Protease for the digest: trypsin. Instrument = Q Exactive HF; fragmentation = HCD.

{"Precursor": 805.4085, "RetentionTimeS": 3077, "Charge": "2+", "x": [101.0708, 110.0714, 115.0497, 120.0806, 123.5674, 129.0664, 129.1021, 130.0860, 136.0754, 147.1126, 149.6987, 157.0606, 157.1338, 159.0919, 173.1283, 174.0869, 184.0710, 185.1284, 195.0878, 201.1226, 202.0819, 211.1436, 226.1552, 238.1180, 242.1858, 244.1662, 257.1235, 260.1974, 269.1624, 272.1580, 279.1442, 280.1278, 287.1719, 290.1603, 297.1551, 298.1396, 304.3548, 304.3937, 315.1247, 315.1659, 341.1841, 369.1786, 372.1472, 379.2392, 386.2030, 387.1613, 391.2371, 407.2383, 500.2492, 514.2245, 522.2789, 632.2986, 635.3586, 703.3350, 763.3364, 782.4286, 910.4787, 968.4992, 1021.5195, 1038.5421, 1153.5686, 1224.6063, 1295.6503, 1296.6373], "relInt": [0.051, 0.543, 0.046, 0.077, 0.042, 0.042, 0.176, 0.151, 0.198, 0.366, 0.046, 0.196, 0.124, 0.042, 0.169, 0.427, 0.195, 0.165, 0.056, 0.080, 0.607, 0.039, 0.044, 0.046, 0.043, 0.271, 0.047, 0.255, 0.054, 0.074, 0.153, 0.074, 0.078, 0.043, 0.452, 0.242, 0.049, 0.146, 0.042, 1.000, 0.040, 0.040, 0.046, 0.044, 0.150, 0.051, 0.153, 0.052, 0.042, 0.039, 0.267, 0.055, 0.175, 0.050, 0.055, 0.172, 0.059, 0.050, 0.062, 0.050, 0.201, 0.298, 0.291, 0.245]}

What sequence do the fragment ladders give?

The uncharged mass of the precursor at m/z 805.4085 (2+) is 1608.802 Da.

y-ion series, C-terminus onward, starting at 19.018 (water plus a proton):
y1 147.1126: +128.0948 = K
y2 260.1974: +113.0848 = L/I
y3 391.2371: +131.0397 = M
y4 522.2789: +131.0418 = M
y5 635.3586: +113.0797 = L/I
y6 782.4286: +147.0700 = F
y7 910.4787: +128.0501 = Q
y8 1038.5421: +128.0634 = Q
y9 1153.5686: +115.0265 = D
y10 1224.6063: +71.0377 = A
y11 1295.6503: +71.0440 = A
Last y -> MH+ (whole peptide): 314.16 = maybe K + W; order not shown

b fragments, read from the N-terminus, starting with one proton (1.007):
b2 202.0819: +201.0746 = maybe N + S; order not shown
b3 315.1659: +113.0840 = L/I
b4 386.2030: +71.0371 = A

These singly charged ions give only part of the sequence: <gap 201.0746>LAADQQFLMMLK. L = Leu or Ile.

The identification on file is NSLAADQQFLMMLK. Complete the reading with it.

201.0746 Da is NS, whose residues add up to 201.075.
The peptide's calculated mass is 1608.800 Da.

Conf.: 0.99
Peak labels:
m/z 315.1659: b3
m/z 202.0819: b2
m/z 297.1551: b3-H2O
m/z 174.0869: a2
m/z 147.1126: y1
m/z 1224.6063: y10
m/z 1295.6503: y11
m/z 522.2789: y4
m/z 260.1974: y2
m/z 298.1396: b3-NH3
m/z 1153.5686: y9
m/z 184.0710: b2-H2O
m/z 129.1021: y1-H2O
m/z 635.3586: y5
m/z 782.4286: y6
m/z 173.1283: internal SL-CO
m/z 185.1284: internal LA
m/z 391.2371: y3
m/z 130.0860: y1-NH3
m/z 386.2030: b4
m/z 157.1338: internal LA-CO
m/z 201.1226: internal SL
m/z 287.1719: a3
m/z 120.0806: imm F
m/z 272.1580: internal SLA
m/z 1021.5195: y8-NH3
m/z 910.4787: y7
m/z 101.0708: imm Q
m/z 1038.5421: y8
m/z 257.1235: internal QQ
m/z 242.1858: y2-H2O
m/z 369.1786: b4-NH3